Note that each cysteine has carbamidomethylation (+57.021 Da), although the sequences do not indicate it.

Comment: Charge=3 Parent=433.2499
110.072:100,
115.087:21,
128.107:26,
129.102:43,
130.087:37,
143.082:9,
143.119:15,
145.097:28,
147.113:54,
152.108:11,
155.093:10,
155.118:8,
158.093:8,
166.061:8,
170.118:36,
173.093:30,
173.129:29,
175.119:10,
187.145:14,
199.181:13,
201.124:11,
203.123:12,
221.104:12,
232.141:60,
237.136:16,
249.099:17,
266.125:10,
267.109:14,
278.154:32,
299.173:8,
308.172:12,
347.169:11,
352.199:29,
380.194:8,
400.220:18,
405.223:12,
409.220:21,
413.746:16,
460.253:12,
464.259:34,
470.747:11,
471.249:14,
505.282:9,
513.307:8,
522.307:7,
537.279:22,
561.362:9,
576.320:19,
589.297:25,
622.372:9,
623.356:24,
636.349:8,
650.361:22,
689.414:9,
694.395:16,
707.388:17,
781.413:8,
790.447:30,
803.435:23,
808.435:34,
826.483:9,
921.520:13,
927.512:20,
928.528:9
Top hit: VTAVHK[hydroxyisobutyryl]ANIMK
Posterior probability: 90%
Modified residues: hydroxyisobutyrylation on K6
Chemical formula: C57H100N16O16S
Calculated mass: 1296.7224 Da
Mass error: +4.2 ppm
Explained intensity: 41%
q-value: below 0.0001
Precursor neutral mass: 1296.728 Da
Annotated peaks: 110.07: Imm-H, 129.10: y1-H2O, 130.09: y1-NH3, 147.11: y1, 173.13: a2, 201.12: b2, 278.15: y2, 299.17: int(ANI), 308.17: int(AVH), 400.22: int(K[hydroxyisobutyryl]AN), 409.22: int(TAVH), 464.26: y7^2, 505.28: y4, 513.31: int(K[hydroxyisobutyryl]ANI), 522.31: int(AVHK[hydroxyisobutyryl]), 537.28: int(HK[hydroxyisobutyryl]AN), 576.32: y5, 790.45: y6, 927.51: y7

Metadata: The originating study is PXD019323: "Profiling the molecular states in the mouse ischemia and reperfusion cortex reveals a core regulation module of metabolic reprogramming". The sample derives from Mus musculus. The digesting enzyme was trypsin. The mass spectrometer used was Q Exactive Plus, with HCD as the fragmentation method.